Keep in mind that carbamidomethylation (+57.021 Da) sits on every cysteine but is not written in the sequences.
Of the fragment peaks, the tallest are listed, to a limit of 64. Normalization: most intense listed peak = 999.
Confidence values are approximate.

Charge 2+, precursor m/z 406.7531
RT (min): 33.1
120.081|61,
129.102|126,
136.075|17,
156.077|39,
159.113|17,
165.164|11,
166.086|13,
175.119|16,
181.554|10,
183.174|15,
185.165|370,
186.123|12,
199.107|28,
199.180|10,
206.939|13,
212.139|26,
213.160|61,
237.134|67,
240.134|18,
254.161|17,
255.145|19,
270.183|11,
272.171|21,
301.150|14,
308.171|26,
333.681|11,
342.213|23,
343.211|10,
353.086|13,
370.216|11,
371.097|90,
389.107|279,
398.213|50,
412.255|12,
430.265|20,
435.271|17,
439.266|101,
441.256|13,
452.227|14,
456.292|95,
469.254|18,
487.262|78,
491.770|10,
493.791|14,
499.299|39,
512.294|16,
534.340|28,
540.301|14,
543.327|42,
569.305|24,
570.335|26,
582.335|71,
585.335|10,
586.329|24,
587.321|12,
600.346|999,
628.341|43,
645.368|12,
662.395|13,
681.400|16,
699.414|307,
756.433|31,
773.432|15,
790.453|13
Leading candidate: IVGSPRAL
Certainty: near certain
Elemental formula: C36H65N11O10; Monoisotopic mass: 811.4916 Da; Share of listed intensity explained: 59%; Backbone bonds with an ion: 5 of 7; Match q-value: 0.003; Organism: Homo sapiens; Precursor neutral mass: 811.492 Da; Order taken from the database: P5-A7
Identified fragments: y6 (600.346); a2 (185.165); y7 (699.414); y4-NH3 (439.266); y4 (456.292); y6-H2O (582.335); b2 (213.160); GSPR internal (398.213); y5 (543.327); y3-NH3 (342.213); y5 2+ (272.171); PR internal (254.161); b7 (681.400); b3 (270.183)

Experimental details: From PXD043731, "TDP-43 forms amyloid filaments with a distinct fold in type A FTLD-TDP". Source species: Homo sapiens. The peptides result from digestion with chymotrypsin. The measurements used Orbitrap Eclipse as the mass spectrometer and HCD for fragmentation.